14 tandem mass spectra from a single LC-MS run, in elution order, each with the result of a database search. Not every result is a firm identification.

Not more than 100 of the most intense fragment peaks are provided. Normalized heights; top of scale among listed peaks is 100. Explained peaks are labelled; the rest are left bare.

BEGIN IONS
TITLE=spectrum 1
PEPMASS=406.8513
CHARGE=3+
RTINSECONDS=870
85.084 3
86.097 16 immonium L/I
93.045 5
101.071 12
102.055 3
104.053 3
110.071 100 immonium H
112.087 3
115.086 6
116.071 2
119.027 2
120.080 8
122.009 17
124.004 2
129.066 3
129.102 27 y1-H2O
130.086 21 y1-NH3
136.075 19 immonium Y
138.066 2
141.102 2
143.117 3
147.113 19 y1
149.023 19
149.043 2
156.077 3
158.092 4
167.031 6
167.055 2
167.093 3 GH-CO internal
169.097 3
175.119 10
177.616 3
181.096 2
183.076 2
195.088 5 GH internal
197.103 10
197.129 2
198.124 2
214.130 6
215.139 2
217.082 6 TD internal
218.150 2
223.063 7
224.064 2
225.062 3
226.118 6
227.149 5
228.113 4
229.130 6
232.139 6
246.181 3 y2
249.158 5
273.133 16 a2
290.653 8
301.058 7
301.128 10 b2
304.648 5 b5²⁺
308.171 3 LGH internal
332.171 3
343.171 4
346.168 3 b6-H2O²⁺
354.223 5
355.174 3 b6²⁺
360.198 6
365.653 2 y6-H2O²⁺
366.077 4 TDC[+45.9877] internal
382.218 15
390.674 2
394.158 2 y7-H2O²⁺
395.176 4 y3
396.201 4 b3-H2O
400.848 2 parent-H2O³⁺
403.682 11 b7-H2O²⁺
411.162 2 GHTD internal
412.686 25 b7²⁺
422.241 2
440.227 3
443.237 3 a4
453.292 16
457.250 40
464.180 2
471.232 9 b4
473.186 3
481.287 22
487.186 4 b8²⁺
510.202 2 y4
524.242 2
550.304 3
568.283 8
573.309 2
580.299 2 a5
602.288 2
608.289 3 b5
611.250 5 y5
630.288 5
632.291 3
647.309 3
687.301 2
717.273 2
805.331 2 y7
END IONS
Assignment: HYLGHTDC[+45.9877]VK
Estimated probability: 0.90

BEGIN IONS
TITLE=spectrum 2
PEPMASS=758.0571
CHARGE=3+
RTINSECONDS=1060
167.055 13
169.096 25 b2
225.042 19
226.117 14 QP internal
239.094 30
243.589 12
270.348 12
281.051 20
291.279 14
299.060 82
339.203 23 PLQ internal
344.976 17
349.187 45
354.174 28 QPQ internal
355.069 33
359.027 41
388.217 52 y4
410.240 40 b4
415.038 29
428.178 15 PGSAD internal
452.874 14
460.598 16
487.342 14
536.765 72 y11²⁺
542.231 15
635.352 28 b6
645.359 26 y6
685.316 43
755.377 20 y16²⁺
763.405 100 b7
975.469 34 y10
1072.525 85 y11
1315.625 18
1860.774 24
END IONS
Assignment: APLQPQQPPATAPGSADEKPSGK
Estimated probability: 0.90

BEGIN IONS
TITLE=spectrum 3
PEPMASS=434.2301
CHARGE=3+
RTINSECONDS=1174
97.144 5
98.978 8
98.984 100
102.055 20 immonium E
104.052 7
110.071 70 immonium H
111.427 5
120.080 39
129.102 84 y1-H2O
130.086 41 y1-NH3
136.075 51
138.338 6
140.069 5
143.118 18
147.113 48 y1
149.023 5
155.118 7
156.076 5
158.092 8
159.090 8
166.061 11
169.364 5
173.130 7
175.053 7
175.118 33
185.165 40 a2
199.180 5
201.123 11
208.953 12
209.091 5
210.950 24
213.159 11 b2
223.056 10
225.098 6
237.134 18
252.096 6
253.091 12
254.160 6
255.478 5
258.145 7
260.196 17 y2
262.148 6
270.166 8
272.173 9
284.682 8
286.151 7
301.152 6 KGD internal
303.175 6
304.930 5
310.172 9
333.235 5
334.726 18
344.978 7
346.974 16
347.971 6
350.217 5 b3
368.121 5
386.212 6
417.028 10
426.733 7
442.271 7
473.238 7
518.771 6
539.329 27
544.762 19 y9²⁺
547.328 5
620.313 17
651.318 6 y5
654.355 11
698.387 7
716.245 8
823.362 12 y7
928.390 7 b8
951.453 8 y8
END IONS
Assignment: IVHKGDEC[+45.9877]ILK
Estimated probability: 0.90

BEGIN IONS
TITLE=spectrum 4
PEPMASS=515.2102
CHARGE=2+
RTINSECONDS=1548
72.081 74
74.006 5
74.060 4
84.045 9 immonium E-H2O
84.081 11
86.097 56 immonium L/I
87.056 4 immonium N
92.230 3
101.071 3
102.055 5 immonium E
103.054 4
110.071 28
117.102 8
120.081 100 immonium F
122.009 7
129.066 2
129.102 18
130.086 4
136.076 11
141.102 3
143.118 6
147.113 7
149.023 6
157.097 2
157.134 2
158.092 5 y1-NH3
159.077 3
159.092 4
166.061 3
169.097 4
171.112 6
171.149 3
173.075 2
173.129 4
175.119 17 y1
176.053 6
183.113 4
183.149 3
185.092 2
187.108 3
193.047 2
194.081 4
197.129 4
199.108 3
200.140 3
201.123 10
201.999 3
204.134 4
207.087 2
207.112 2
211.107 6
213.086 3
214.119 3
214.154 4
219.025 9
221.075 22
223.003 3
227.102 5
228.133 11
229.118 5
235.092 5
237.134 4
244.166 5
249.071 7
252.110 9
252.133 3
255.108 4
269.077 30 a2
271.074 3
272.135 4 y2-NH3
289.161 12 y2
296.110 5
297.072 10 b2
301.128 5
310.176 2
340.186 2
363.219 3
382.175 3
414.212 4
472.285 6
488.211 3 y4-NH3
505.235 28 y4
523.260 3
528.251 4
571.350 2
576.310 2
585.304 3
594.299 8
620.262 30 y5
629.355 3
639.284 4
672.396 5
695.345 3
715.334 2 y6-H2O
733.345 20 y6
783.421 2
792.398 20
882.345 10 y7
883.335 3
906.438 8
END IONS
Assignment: FC[+45.9877]IDSENR
Estimated probability: 0.90

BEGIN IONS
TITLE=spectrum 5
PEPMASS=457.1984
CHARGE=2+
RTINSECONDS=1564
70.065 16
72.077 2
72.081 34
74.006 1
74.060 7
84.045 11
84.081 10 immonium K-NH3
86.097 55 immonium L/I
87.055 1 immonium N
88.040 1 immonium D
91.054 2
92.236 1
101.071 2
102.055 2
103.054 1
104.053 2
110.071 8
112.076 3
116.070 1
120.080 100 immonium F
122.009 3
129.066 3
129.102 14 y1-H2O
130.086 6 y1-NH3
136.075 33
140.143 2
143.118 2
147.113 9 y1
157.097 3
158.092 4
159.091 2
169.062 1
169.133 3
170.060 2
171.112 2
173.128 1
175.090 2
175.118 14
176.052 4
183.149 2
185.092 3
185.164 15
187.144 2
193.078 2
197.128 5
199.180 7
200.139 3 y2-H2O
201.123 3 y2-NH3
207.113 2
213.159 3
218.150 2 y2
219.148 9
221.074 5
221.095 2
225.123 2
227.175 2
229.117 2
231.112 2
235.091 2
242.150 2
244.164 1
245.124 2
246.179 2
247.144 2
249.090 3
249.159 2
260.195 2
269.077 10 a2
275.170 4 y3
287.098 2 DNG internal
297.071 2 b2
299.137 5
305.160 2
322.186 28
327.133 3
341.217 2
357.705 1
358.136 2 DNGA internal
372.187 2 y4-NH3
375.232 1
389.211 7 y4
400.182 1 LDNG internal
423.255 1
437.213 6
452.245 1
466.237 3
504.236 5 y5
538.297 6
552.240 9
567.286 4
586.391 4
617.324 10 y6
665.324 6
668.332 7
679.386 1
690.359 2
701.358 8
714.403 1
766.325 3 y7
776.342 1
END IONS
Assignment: FC[+45.9877]LDNGAK
Estimated probability: 0.90

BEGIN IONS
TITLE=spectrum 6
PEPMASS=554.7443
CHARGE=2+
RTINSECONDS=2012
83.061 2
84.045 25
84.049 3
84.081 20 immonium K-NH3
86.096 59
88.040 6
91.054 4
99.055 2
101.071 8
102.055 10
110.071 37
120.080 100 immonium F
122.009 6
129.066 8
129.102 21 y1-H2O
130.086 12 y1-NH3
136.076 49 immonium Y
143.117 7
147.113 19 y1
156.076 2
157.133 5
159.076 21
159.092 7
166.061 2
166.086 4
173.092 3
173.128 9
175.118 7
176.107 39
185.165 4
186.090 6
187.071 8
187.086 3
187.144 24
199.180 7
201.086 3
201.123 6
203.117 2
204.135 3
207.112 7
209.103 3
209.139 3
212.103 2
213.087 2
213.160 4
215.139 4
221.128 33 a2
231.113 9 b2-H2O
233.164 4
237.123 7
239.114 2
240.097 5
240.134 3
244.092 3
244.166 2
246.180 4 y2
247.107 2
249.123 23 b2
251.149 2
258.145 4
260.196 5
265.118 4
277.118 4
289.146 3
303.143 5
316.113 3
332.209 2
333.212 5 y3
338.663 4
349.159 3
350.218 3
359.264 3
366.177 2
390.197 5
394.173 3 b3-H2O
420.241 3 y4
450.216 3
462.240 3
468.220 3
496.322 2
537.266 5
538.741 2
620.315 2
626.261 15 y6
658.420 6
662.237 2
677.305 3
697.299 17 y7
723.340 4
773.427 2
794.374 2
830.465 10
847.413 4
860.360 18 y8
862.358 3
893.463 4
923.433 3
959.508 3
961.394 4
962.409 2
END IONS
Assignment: FTYAGC[+45.9877]SSVK
Estimated probability: 0.90

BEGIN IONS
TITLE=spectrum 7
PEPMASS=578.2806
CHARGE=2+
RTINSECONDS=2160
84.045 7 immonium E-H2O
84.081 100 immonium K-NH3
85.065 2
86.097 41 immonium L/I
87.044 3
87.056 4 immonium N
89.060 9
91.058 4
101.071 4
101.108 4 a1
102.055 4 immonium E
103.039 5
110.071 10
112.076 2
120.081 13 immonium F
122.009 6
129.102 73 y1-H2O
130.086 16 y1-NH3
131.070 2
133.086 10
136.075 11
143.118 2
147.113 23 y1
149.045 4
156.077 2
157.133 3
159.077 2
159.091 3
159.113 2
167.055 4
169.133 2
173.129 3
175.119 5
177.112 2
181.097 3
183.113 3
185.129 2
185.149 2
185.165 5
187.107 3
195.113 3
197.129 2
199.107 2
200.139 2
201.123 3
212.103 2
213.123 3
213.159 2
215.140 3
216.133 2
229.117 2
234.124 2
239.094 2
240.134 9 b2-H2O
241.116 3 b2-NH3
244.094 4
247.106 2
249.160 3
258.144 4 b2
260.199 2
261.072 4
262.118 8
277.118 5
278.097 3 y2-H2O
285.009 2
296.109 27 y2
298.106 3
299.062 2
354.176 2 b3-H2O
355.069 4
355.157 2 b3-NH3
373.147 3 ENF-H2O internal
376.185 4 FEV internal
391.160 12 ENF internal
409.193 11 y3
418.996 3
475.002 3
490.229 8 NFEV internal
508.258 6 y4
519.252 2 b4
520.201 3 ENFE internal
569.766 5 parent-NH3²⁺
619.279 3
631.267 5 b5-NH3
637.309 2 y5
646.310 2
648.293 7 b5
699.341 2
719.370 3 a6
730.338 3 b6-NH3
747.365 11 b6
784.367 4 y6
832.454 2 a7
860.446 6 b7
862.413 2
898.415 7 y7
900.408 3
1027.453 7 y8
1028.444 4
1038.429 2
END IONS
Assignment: KENFEVLC[+45.9877]K
Estimated probability: 0.90

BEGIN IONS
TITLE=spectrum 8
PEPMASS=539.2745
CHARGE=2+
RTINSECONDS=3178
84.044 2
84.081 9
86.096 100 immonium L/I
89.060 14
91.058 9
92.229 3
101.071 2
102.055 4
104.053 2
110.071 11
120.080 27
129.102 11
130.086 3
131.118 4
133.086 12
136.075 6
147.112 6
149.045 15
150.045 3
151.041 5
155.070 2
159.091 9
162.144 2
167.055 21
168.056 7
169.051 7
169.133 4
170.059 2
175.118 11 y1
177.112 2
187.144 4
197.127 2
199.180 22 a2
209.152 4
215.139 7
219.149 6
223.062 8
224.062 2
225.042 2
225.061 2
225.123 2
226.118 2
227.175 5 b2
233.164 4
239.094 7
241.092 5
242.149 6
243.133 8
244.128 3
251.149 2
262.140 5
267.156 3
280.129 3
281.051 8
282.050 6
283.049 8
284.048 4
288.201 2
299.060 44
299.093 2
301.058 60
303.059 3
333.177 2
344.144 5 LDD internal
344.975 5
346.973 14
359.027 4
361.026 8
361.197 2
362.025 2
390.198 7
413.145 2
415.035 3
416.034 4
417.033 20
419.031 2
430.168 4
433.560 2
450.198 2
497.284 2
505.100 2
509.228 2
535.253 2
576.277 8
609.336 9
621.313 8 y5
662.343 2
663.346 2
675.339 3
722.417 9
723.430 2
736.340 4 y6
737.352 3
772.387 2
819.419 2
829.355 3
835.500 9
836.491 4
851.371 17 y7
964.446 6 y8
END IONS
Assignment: ILDDIC[+45.9877]LAR
Estimated probability: 0.90

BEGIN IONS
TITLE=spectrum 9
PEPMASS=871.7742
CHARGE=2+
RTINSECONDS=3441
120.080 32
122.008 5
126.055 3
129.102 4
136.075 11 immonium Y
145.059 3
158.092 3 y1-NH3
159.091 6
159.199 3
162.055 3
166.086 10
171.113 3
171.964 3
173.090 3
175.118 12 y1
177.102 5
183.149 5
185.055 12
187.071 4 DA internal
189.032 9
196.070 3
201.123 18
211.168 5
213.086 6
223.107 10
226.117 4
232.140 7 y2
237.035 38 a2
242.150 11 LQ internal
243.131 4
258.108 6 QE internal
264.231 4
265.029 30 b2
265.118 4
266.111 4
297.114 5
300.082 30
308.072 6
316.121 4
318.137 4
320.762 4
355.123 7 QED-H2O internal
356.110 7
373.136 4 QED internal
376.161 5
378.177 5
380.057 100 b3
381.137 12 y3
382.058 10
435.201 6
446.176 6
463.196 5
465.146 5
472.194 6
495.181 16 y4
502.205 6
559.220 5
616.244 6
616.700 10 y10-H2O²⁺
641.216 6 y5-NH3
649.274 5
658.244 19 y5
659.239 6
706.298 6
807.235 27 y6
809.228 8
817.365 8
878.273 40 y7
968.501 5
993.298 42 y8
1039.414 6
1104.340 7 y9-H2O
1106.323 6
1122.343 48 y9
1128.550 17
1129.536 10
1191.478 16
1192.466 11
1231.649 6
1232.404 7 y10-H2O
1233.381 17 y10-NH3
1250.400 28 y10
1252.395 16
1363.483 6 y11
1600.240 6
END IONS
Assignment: DC[+45.9877]DLQEDAC[+45.9877]YNC[+45.9877]GR
Estimated probability: 0.90

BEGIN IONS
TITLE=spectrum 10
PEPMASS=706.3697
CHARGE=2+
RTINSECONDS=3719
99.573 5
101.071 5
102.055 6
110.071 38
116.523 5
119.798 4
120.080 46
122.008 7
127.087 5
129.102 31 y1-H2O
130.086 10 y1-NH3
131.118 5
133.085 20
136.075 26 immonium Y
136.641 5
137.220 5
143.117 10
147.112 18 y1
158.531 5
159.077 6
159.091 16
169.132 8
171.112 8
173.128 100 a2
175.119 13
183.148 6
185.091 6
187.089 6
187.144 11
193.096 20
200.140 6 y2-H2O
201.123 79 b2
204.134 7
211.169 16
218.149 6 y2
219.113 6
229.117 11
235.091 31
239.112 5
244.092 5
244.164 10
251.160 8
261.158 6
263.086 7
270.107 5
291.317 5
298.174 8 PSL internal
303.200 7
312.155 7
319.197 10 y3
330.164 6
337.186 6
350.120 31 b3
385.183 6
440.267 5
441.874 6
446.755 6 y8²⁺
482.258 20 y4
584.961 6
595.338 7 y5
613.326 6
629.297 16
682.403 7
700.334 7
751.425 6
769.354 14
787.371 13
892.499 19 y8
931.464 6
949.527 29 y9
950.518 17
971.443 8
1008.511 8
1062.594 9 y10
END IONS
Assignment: SLC[+45.9877]LGPSLIYTAK
Estimated probability: 0.90

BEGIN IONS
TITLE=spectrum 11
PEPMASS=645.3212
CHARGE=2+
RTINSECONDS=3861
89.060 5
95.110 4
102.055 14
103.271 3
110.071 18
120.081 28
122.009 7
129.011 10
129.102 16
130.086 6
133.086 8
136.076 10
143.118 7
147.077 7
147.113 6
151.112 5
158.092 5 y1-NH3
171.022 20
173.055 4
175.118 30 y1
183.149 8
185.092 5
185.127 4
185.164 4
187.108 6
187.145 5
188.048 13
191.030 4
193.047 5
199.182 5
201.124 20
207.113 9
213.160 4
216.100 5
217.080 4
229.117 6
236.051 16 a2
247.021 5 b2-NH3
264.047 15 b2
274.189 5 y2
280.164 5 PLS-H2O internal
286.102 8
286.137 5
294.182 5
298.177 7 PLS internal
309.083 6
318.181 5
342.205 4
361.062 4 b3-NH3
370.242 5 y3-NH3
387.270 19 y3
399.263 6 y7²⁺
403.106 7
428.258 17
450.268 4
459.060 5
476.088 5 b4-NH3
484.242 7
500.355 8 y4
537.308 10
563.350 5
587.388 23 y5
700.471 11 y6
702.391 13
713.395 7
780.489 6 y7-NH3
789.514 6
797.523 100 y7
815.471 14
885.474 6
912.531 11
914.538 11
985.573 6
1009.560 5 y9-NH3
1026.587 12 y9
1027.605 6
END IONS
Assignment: NC[+45.9877]NDPLSILVR
Estimated probability: 0.90

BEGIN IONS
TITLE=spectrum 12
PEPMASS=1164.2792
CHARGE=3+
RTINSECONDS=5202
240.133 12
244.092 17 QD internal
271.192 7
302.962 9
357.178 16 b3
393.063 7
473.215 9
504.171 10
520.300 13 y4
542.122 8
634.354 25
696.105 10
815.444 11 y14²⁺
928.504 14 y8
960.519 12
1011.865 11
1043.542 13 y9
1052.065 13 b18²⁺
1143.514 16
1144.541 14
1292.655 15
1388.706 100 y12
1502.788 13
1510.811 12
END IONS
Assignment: DIQDYDSIVKLVETLEKLPTFDLASHHHVK
Estimated probability: 0.60

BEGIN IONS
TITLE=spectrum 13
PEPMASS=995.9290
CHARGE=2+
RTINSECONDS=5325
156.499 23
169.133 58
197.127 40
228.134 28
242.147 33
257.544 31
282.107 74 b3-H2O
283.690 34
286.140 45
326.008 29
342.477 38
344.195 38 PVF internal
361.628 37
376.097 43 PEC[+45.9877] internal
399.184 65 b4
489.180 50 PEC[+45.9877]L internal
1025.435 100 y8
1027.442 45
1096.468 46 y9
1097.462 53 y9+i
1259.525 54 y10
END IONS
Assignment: DSPVFWYAPEC[+45.9877]LIQC[+45.9877]K
Estimated probability: 0.90

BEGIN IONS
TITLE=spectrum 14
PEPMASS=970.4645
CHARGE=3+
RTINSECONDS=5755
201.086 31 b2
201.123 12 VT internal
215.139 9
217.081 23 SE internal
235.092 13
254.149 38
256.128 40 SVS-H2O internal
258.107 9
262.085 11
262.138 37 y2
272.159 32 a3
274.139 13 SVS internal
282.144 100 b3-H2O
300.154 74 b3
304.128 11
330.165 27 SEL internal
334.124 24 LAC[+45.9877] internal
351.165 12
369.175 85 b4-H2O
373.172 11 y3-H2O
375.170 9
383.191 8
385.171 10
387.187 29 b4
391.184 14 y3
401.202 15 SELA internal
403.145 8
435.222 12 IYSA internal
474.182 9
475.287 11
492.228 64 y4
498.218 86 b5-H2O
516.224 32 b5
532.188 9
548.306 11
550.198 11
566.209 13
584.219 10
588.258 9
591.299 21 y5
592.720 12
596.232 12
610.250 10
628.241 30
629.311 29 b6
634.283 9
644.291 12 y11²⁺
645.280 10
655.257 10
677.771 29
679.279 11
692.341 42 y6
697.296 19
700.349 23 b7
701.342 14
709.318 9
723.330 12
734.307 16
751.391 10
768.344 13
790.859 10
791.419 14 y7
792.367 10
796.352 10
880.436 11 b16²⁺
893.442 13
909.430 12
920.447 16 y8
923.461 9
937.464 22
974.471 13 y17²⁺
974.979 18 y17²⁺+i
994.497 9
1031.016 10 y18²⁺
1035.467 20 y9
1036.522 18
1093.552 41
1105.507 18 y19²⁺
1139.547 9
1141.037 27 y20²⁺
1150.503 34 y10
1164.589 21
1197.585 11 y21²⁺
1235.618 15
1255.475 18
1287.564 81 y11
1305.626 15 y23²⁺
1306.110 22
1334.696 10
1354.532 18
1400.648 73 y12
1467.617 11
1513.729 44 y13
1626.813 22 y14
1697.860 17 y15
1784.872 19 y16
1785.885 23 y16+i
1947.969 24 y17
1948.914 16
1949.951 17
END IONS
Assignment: [+42.0106]-ASVSELAC[+45.9877]IYSALILHDDEVTVTEDK
Estimated probability: 0.90

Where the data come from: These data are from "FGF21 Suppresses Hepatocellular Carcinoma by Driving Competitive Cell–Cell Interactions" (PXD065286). Derived from Canis lupus familiaris. The digest was prepared with trypsin. The instrument in this experiment was Q Exactive.